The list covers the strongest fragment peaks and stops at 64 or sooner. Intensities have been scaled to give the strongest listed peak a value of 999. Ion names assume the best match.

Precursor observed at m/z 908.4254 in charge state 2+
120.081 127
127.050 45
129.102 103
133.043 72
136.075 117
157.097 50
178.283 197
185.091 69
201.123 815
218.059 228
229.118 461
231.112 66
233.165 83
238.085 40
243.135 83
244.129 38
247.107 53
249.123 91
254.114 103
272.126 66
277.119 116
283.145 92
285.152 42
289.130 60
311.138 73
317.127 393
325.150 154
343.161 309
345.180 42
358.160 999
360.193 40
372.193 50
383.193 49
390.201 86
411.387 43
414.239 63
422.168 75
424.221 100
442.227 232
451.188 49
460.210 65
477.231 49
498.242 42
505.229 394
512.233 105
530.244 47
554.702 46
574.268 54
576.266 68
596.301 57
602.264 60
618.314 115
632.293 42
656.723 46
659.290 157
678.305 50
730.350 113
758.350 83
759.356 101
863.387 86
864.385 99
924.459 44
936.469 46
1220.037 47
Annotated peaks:
mz,ion
422.168,y4
863.387,y9
229.118,b2
358.160,b3
505.229,b4
618.314,b5
244.129,y3-H2O
574.268,y6-H2O
201.123,a2
477.231,a4
129.102,GV-CO internal
157.097,GV internal
185.091,PS internal
218.059,C[+57.0215]G internal
243.135,IE internal
249.123,EF-CO internal
254.114,PSS-H2O internal
272.126,PSS internal
277.119,EF internal
317.127,VC[+57.0215]G internal
343.161,APSS internal
372.193,IEF-H2O internal
390.201,IEF internal
424.221,FIY internal
442.227,PSSAV internal
602.264,PSSAVC[+57.0215] internal
120.081,Imm-F
133.043,Imm-C(cam)
136.075,Imm-Y
Possible peptides:
- DIEFIYTAPSSAVC[+57.0215]GVS - 0.50
Precursor neutral mass: 1814.836 Da

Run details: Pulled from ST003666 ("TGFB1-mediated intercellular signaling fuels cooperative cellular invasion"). The sample is from Homo sapiens. The peptides result from digestion with trypsin. Which instrument and fragmentation? Thermo Orbitrap Fusion Lumos Tribrid and HCD.